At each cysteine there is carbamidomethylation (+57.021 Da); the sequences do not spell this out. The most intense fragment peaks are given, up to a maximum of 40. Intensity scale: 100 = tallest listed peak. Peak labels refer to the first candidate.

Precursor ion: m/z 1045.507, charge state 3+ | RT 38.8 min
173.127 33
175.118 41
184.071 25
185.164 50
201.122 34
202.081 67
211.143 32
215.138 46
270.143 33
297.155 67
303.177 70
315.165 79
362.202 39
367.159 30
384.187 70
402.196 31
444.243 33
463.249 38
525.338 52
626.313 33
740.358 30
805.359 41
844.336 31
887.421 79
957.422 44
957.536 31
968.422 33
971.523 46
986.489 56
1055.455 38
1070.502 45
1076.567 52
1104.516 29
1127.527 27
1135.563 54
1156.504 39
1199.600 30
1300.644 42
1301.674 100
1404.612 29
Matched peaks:
184.071	b2-H2O
202.081	b2
297.155	b3-H2O
315.165	b3
362.202	y3
384.187	b4-H2O
402.196	b4
463.249	y4
626.313	y5
740.358	y6
887.421	y7
986.489	y8
1199.600	y10
1300.644	y11
Proposed peptide: NSLSLVNSISFEDGNEKTNVVFNYTNTK
Confidence: 90%
Alternatives: none
Modified residues: none | Molecular formula: C136H212N36O49 | Monoisotopic mass: 3133.5204 Da | Intensity explained: 39% | Backbone bonds with an ion: 11 of 27 | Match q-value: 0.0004 | Species: Flavobacterium johnsoniae | Neutral mass: 3133.499 Da | Residues the ladder does not order: N1-S2, L5-K17, N19-V20, N26-K28

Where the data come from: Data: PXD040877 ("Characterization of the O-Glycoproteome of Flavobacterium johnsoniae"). The sample derives from Flavobacterium johnsoniae UW101. Experimental condition: strain: UW101; material: soluble fraction; extract: SDS-PAGE gel bands, trypsin digest. The protein sample was treated with trypsin for digestion. MS instrument: Orbitrap Fusion Lumos.